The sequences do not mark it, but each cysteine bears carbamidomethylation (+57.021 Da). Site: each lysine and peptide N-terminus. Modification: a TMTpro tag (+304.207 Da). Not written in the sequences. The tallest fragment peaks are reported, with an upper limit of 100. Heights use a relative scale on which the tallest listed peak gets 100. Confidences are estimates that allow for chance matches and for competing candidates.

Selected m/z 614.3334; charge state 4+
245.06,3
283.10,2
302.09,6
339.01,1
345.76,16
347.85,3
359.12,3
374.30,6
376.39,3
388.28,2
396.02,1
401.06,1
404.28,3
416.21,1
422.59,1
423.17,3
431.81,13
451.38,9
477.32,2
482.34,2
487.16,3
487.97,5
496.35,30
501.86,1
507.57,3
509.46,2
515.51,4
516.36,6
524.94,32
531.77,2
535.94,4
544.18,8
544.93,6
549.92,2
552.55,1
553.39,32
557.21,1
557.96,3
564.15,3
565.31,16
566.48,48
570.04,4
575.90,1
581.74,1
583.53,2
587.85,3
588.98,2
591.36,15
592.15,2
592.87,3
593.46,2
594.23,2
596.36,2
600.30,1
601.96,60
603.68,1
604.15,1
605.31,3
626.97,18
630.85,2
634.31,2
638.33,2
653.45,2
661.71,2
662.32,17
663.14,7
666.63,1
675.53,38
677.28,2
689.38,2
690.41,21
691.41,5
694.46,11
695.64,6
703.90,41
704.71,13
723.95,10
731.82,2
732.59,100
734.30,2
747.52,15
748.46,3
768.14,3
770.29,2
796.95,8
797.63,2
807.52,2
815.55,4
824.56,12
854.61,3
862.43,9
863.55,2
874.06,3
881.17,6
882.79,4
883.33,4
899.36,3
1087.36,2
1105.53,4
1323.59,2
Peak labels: y1 +K 451.38, y2 +N 565.31, y3 +E 694.46, y3²⁺ 347.85, y4 +L 807.52, y4²⁺ 404.28, y7²⁺ +PNI 566.48, y8²⁺ +A 601.96, y9²⁺ +F 675.53, y10²⁺ +G 703.90, y11²⁺ +G 732.59, y12²⁺ +E 796.95, y13²⁺ +D 854.61, b1 +A 376.39, b3 +TN 591.36, b4 +V 690.41, b4²⁺ 345.76, b5 +G 747.52, b6 +D 862.43, b6²⁺ 431.81, b7²⁺ +E 496.35, b8²⁺ +G 524.94, b9 +G 1105.53, b9²⁺ 553.39, b10²⁺ +F 626.97, b11²⁺ +A 662.32, b14²⁺ +PNI 824.56, b15²⁺ +L 881.17, b4 iso1 691.41, y3 iso1 695.64, b5 iso1 748.46, b6 iso1 863.55
Matches: {"ATNVGDEGGFAPNILENK": "almost certain, 99%"}
Chemical formula: C95[13C]14H174N24[15N]4O35; Theoretical neutral mass: 2453.3047 Da; Share of listed intensity explained: 75%; Cleavages seen: 14 of 17; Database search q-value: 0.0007

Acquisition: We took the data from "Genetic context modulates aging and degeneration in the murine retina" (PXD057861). Taxon: Mus musculus. The sample: material: retina; mixed conditions: nine mouse strains at 4, 12 and 18 months, both sexes, plus pooled carrier channel. The sample was digested using trypsin. Data were collected with CID fragmentation on Orbitrap Eclipse. Fragment tolerance: 0.5 m/z.